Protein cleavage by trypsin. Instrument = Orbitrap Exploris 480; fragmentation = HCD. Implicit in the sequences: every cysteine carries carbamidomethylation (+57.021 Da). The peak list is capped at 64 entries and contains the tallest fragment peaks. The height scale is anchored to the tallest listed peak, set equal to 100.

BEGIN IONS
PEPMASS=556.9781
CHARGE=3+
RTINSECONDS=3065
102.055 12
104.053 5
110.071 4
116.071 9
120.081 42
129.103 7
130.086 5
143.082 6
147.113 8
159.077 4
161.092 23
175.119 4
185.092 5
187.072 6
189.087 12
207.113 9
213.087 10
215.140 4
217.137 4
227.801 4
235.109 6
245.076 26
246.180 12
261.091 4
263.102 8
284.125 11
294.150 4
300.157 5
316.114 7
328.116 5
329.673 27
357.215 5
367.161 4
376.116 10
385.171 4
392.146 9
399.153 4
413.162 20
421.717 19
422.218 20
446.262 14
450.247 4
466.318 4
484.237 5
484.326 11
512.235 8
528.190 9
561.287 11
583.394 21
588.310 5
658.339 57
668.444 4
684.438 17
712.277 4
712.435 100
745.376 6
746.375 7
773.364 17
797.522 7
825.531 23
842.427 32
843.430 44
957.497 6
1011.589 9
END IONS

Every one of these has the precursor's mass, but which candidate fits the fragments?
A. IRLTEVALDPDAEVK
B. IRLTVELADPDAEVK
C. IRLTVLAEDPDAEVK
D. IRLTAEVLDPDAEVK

Best fit: B
The b and y ion matches total 11 for A, 13 for B, 10 for C and 9 for D.

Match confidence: 0.99
Peak labels: y1 147.113, y2 246.180, y4 446.262, y5 561.287, y6 658.339, y6^2 329.673, y7 773.364, y9 957.497, b4 484.326, b5 583.394, b6 712.435, b7 825.531, b9 1011.589, y1-H2O 129.103, y1-NH3 130.086, y3-H2O 357.215, b4-H2O 466.318, a6 684.438, a7 797.522, int(AD-CO) 159.077, int(DP-CO) 185.092, int(AD) 187.072, int(DP) 213.087, int(LT) 215.140, int(ADP) 284.125, int(LAD) 300.157, int(DAE) 316.114, int(DPD) 328.116, int(ADPD) 399.153, int(PDAEV) 512.235, immonium E 102.055